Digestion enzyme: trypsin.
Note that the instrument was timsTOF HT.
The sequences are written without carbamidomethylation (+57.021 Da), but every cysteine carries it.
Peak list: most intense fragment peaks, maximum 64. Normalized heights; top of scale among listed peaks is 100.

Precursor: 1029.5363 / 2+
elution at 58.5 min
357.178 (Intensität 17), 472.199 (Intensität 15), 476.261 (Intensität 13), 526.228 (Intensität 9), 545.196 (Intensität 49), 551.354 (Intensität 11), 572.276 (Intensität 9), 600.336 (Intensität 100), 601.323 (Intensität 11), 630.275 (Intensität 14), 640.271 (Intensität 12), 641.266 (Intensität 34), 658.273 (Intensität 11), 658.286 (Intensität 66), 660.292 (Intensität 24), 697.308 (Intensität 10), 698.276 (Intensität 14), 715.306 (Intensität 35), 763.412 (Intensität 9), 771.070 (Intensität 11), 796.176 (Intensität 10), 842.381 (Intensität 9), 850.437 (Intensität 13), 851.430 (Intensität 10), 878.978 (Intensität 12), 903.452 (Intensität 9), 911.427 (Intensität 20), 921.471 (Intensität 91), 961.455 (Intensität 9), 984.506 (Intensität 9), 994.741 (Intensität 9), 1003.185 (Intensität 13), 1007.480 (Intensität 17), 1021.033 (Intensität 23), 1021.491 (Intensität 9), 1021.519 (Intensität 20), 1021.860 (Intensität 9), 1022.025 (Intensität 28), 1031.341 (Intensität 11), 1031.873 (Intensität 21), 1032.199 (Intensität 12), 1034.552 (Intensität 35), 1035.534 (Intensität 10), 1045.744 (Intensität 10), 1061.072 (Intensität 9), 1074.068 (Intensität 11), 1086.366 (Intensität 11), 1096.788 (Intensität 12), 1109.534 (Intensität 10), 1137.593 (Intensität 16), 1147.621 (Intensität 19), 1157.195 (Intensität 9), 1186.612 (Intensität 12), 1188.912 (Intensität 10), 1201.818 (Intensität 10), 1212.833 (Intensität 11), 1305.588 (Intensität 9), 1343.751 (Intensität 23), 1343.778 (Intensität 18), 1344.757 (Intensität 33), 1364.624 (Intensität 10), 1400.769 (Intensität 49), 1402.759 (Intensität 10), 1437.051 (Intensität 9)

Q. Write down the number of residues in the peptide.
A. 18 residues.

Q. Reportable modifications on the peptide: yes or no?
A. No, none.

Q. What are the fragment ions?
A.
y5 600.336
y8 921.471
b5 658.286
y13 1400.769
b4 545.196
y9 1034.552
b6 715.306
b5-NH3 641.266
y12 isotope 1344.757
prec-NH3^2+ 1021.033
y12 1343.751
b8 911.427
y10 1147.621
b9-NH3 1007.480
int NEI 357.178
b10 1137.593
b6-NH3 698.276
y7 850.437
y16^2+ 878.978
b5-H2O 640.271
y6 763.412
y8-H2O 903.452

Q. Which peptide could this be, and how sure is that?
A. WDNEIGPVLIASYPENLK
Assignment confidence: 99%